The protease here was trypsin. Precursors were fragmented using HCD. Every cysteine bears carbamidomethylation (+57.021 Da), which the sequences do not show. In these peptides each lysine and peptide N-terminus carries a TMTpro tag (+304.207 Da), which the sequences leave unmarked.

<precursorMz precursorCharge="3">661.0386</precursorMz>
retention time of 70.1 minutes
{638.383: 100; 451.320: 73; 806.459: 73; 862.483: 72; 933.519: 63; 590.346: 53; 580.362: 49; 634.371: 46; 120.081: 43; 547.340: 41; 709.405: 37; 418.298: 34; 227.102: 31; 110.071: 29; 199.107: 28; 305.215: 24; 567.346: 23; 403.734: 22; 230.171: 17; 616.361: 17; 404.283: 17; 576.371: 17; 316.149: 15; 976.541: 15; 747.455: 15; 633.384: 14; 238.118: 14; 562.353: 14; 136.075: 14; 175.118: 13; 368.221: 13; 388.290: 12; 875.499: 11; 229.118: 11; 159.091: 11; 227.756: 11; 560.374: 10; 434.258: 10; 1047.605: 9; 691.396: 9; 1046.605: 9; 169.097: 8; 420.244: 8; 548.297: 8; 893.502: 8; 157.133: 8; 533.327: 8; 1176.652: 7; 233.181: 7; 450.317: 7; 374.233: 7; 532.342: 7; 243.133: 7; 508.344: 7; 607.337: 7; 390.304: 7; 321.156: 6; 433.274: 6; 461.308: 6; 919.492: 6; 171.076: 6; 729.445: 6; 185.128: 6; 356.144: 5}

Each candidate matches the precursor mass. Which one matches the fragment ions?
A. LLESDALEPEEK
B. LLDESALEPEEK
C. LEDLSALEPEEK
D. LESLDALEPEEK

Option D, LESLDALEPEEK. For the b and y ions, the match counts are 10 for A, 9 for B, 10 for C and 12 for D.

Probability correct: 99%
Marked peaks: {"157.133": "int. AL-CO", "185.128": "int. AL", "199.107": "int. EP-CO", "227.102": "int. EP", "229.118": "int. LD", "243.133": "int. LE", "305.215": "intact tag", "316.149": "int. SLD", "356.144": "int. EPE", "390.304": "a1", "403.734": "y4 2+", "418.298": "b1", "451.320": "y1", "547.340": "b2", "562.353": "y2-H2O", "580.362": "y2", "616.361": "b3-H2O", "634.371": "b3", "691.396": "y3-H2O", "709.405": "y3", "729.445": "b4-H2O", "747.455": "b4", "806.459": "y4", "862.483": "b5", "933.519": "b6", "1046.605": "b7", "1047.605": "b7 13C"}